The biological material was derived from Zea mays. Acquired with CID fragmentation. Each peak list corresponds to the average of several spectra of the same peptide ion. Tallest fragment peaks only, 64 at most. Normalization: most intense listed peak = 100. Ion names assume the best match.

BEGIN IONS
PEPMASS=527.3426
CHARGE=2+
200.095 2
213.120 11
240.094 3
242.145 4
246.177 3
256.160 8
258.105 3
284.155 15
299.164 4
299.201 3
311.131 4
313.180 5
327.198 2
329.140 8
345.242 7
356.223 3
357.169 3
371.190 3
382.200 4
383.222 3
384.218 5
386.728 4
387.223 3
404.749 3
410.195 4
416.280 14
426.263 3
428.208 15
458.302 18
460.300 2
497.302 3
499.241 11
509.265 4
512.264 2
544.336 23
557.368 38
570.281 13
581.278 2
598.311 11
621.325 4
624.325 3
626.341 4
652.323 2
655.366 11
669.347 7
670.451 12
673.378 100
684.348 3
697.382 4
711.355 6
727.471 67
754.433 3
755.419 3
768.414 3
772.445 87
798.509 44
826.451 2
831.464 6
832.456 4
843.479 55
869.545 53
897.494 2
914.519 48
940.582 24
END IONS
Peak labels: 727.47 -> y7, 869.55 -> y9, 798.51 -> y8, 557.37 -> y5, 940.58 -> y10, 458.30 -> y4, 670.45 -> y6, 256.16 -> b3, 384.22 -> b5, 313.18 -> internal-AAGI, 242.15 -> internal-AGI, 356.22 -> a5, 299.20 -> a4, 497.30 -> b6, 327.20 -> b4
Possible identities:
1) LAAAGIVGILR, 99%
Theoretical neutral mass: 1052.6706 Da
Residues the ladder does not order: G8-R11